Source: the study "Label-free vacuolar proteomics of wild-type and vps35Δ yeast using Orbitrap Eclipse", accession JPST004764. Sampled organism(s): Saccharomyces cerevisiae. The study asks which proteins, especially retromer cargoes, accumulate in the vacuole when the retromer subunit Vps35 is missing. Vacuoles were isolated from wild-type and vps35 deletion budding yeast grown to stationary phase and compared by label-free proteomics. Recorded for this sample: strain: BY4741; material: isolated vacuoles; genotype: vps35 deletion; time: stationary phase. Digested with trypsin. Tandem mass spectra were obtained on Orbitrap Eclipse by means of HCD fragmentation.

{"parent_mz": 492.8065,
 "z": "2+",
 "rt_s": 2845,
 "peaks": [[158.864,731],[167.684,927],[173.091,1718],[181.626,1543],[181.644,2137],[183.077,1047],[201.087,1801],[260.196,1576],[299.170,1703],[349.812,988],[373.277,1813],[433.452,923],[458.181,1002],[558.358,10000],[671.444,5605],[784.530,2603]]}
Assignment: EALLGQLLK
Match confidence: confident, 99%
Modifications: none; Precursor error: -3.1 ppm; Intensity explained: 77%; Bonds covered: 5 of 8; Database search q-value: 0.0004; From protein: Actin-like protein ARP9 (ARP9, Q05123); Position in protein: 347-355; Neutral mass: 983.598 Da
Fragment annotation: 173.091 (a2) | 183.077 (b2-H2O) | 201.087 (b2) | 260.196 (y2) | 299.170 (internal-LGQ) | 373.277 (y3) | 558.358 (y5) | 671.444 (y6) | 784.530 (y7)